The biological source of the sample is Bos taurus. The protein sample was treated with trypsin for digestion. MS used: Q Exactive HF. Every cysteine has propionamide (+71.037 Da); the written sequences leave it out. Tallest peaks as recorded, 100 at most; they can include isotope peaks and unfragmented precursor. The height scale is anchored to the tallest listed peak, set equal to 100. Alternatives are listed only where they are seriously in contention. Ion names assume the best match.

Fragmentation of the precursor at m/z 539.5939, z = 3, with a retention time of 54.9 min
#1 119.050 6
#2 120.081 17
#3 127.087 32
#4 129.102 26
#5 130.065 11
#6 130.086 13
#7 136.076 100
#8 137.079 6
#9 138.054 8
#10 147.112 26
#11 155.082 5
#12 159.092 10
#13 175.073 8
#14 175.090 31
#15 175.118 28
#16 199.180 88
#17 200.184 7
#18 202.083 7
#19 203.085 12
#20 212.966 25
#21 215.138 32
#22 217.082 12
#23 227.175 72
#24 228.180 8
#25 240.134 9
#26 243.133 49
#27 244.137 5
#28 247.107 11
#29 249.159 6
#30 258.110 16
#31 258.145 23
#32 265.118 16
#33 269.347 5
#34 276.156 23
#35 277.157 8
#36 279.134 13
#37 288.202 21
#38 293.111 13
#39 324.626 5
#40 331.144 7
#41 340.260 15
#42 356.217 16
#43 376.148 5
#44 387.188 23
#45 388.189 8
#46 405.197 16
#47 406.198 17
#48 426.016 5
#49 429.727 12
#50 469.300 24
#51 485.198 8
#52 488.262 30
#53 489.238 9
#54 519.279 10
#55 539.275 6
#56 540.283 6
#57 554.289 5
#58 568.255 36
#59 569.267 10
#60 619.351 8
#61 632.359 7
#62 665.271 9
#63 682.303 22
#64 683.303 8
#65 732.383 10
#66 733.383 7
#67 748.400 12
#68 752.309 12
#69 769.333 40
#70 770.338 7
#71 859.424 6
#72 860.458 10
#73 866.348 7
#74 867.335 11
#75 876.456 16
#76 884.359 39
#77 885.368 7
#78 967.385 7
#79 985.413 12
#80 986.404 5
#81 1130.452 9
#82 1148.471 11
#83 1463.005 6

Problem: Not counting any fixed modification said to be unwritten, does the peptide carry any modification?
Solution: Modifications to report: none.

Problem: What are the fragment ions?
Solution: 147.112 -> y1 +K; 276.156 -> y2 +E; 405.197 -> y3 +E; 568.255 -> y4 +Y; 682.303 -> y5 +N; 769.333 -> y6 +S; 884.359 -> y7 +D; 985.413 -> y8 +T; 1148.471 -> y9 +Y; 227.175 -> b2 +LL; 340.260 -> b3 +L; 469.300 -> b4 +E; 632.359 -> b5 +Y; 129.102 -> y1-H2O; 130.086 -> y1-NH3; 258.145 -> y2-H2O; 387.188 -> y3-H2O; 665.271 -> y5-NH3; 752.309 -> y6-NH3; 866.348 -> y7-H2O; 867.335 -> y7-NH3; 967.385 -> y8-H2O; 1130.452 -> y9-H2O; 199.180 -> a2; 202.083 -> int. SN; 215.138 -> int. LE-CO; 217.082 -> int. TD; 243.133 -> int. LE; 247.107 -> int. YT-H2O; 265.118 -> int. YT; 293.111 -> int. EY; 356.217 -> int. LLE; 388.189 -> int. LEY-H2O; 406.198 -> int. LEY; 519.279 -> int. LLEY; 136.076 -> Y immonium; 137.079 -> Y immonium 13C; 200.184 -> a2 13C; 228.180 -> b2 13C; 244.137 -> int. LE 13C; 277.157 -> y2 13C; 683.303 -> y5 13C; 770.338 -> y6 13C; 885.368 -> y7 13C

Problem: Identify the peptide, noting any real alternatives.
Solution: LLLEYTDSNYEEK
ID confidence: 99%